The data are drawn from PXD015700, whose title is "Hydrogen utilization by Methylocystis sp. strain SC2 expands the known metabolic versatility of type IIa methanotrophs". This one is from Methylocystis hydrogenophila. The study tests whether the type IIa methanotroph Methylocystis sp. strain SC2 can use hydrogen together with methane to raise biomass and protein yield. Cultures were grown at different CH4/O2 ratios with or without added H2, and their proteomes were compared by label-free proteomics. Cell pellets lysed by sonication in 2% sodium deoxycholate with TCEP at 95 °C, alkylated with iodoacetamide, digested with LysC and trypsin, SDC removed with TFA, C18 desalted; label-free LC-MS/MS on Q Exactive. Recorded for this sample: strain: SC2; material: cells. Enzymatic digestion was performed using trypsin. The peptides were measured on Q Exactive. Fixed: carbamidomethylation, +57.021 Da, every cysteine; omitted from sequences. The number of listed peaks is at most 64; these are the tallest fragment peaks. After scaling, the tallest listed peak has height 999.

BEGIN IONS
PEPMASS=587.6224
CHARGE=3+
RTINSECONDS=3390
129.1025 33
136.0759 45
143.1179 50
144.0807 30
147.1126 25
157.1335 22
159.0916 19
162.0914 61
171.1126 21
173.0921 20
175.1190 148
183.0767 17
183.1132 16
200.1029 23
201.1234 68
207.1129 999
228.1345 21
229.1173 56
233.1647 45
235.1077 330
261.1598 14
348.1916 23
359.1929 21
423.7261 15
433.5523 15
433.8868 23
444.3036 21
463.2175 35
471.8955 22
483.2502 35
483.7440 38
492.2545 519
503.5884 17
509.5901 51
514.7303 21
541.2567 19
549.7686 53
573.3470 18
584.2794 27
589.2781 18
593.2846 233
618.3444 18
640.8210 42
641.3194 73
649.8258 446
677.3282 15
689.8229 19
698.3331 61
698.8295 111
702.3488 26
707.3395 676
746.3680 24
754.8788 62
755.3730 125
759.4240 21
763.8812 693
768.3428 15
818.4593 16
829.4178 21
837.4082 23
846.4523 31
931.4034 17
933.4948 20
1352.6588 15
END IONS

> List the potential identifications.
SFLDLSDHSGEELRR - near certain

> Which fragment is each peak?
- 175.1190: y1
- 183.1132: internal LS-H2O
- 201.1234: internal LS
- 207.1129: a2
- 229.1173: internal LD
- 233.1647: internal FL-CO
- 235.1077: b2
- 261.1598: internal FL
- 348.1916: b3
- 423.7261: y7(2+)
- 444.3036: y3
- 463.2175: b4
- 471.8955: y12(3+)
- 483.2502: y8-H2O(2+)
- 483.7440: y8-NH3(2+)
- 492.2545: y8(2+)
- 509.5901: y13(3+)
- 541.2567: y9-NH3(2+)
- 549.7686: y9(2+)
- 573.3470: y4
- 584.2794: y10-H2O(2+)
- 593.2846: y10(2+)
- 640.8210: y11-H2O(2+)
- 649.8258: y11(2+)
- 698.3331: y12-H2O(2+)
- 698.8295: y12-NH3(2+)
- 707.3395: y12(2+)
- 754.8788: y13-H2O(2+)
- 755.3730: y13-NH3(2+)
- 763.8812: y13(2+)
- 829.4178: y7-NH3
- 837.4082: y14(2+)